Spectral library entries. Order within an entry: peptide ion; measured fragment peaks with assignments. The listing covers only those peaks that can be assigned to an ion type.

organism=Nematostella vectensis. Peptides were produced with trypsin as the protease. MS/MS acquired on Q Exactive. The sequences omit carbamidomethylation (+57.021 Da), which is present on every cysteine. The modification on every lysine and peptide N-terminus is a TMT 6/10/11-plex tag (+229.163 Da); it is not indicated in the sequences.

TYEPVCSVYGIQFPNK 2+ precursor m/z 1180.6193
136.075|5 [Imm-Y]
230.169|70 [tag ion]
303.222|9 [a1+]
331.216|28 [b1+]
357.157|6 [PVC internal]
376.274|25 [y1+]
466.285|9 [a2+]
490.316|6 [y2+]
494.279|24 [b2+]
587.369|100 [y3+]
595.327|22 [a3+]
623.321|64 [b3+]
720.374|10 [b4+]
734.436|30 [y4+]
791.447|7 [a5+]
819.442|16 [b5+]
845.469|7 [y5-NH3+]
862.495|14 [y5+]
951.477|4 [a6+]
975.580|4 [y6+]
979.471|8 [b6+]
1032.600|13 [y7+]
1048.492|5 [b7-H2O+]
1066.504|13 [b7+]
1137.578|4 [a8+]
1147.561|6 [b8-H2O+]
1165.572|11 [b8+]
1195.661|10 [y8+]
1328.635|7 [b9+]
1385.656|11 [b10+]
1498.741|6 [b11+]
1626.796|6 [b12+]
1737.913|5 [y13+]
Chance of being right: 99%

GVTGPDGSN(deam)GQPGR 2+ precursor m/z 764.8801
112.087|8 [Imm-R-NH3]
155.081|5 [GP internal]
158.092|6 [y1-NH3+]
175.118|20 [y1+]
215.113|5 [y2-NH3+]
230.169|32 [tag ion]
259.196|6 [a1+]
287.190|28 [b1+]
312.165|43 [y3-NH3+]
329.192|24 [y3+]
358.264|27 [a2+]
386.259|35 [b2+]
459.311|4 [a3+]
487.306|24 [b3+]
514.271|100 [y5+]
544.327|17 [b4+]
755.874|12 [p-H2O++]
756.407|48 [b6+]
773.350|70 [y8+]
813.428|5 [b7+]
900.457|6 [b8+]
985.429|10 [y10+]
1015.485|38 [b9+]
1042.451|18 [y11+]
1072.506|8 [b10+]
1143.498|20 [y12+]
1172.570|8 [a11+]
1200.566|21 [b11+]
1242.566|6 [y13+]
Chance of being right: 99%